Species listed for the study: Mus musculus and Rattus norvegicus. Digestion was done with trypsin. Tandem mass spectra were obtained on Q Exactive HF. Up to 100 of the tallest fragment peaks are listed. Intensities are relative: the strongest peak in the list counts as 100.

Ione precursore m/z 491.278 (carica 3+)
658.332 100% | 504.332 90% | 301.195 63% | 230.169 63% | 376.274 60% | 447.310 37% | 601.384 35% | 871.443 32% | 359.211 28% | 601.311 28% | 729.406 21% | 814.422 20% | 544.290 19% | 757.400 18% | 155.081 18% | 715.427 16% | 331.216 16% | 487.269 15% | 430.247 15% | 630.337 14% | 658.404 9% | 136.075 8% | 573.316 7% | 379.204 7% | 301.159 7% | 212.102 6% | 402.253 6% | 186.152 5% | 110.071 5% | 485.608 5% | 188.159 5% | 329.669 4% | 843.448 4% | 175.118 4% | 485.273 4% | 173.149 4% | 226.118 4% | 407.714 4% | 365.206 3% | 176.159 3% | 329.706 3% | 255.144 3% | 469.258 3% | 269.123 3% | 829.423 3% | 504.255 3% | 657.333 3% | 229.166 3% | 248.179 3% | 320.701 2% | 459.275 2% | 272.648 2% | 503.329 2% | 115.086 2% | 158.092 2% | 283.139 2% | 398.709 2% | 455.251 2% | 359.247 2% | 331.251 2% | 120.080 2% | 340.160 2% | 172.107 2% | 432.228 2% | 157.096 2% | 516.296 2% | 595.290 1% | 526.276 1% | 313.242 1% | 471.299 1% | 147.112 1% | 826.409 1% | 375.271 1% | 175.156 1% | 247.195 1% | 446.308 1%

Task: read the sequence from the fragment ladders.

Precursor (3+) at m/z 491.278: neutral mass 1470.812 Da.

For the y series, read from the C-terminus and start from water plus a proton (19.018):
y1 376.274: +357.256 = K(+229.16)
y2 447.310: +71.036 = A
y3 504.332: +57.022 = G
y4 601.384: +97.052 = P
y5 658.404: +57.020 = G
y6 715.427: +57.023 = G
Difference between MH+ and the last y ion: 756.39 = an unresolved gap

The b-ion series, read from the N-terminus, with a start of 1.007 (one proton):
b1 359.211: +358.204 = E with the terminal +229.16
b2 430.247: +71.036 = A
b3 487.269: +57.022 = G
b4 544.290: +57.021 = G
b5 601.311: +57.021 = G
b6 658.332: +57.021 = G
b7 757.400: +99.068 = V
b8 814.422: +57.022 = G
b9 871.443: +57.021 = G

[+229.1629]-EAGGGGVGGPGAK[+229.1629] matches; calculated mass 1470.820 Da.

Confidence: near certain, 99%
What each peak is: b6 = 658.33; y3 = 504.33; y4 2+ = 301.20; cleaved tag = 230.17; y1 = 376.27; y2 = 447.31; y4 = 601.38; b9 = 871.44; b1 = 359.21; b5 = 601.31; a7 = 729.41; b8 = 814.42; b4 = 544.29; b7 = 757.40; internal GP = 155.08; y6 = 715.43; a1 = 331.22; b3 = 487.27; b2 = 430.25; a6 = 630.34; y5 = 658.40; a5 = 573.32; internal GGP = 212.10; a2 = 402.25; prec-H2O 3+ iso1 = 485.61; a9 = 843.45; prec-H2O 3+ = 485.27; internal PGA = 226.12; y5 2+ = 329.71; b3-H2O = 469.26; internal GGPG = 269.12; a3 = 459.28; internal GPGA = 283.14; y1-NH3 = 359.25; internal GV = 157.10; a4 = 516.30; b4-H2O = 526.28